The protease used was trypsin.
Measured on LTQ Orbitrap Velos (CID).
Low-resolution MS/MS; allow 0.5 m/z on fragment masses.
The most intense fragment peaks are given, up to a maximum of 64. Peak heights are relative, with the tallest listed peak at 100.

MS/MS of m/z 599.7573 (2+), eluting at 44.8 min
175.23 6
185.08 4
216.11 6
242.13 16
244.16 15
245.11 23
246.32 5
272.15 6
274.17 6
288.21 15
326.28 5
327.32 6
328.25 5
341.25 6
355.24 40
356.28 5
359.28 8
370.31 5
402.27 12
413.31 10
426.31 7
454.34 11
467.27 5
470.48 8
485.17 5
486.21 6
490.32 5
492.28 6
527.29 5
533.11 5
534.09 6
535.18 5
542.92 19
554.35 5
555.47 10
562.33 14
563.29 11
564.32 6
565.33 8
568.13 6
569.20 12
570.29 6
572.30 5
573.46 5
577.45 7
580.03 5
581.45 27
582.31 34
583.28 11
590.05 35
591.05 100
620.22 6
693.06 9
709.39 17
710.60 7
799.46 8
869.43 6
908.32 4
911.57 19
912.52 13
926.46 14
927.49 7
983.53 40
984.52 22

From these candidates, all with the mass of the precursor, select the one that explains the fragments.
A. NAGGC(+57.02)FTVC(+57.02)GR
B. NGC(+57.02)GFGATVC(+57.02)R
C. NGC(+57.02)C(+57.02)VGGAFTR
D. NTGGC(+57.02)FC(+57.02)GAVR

The peptide is NTGGC(+57.02)FC(+57.02)GAVR (D).

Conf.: firm, 99%
Fragment annotation: 175.23: y1; 216.11: b2; 245.11: a3; 274.17: y2; 327.32: y3-H2O; 355.24: y6²⁺; 402.27: y4; 490.32: b5; 492.28: y9²⁺; 542.92: y10²⁺; 562.33: y5; 591.05: parent-H2O²⁺; 620.22: b6-NH3; 709.39: y6; 869.43: y7; 908.32: b9-NH3; 926.46: y8; 927.49: y8+i; 983.53: y9; 984.52: y9+i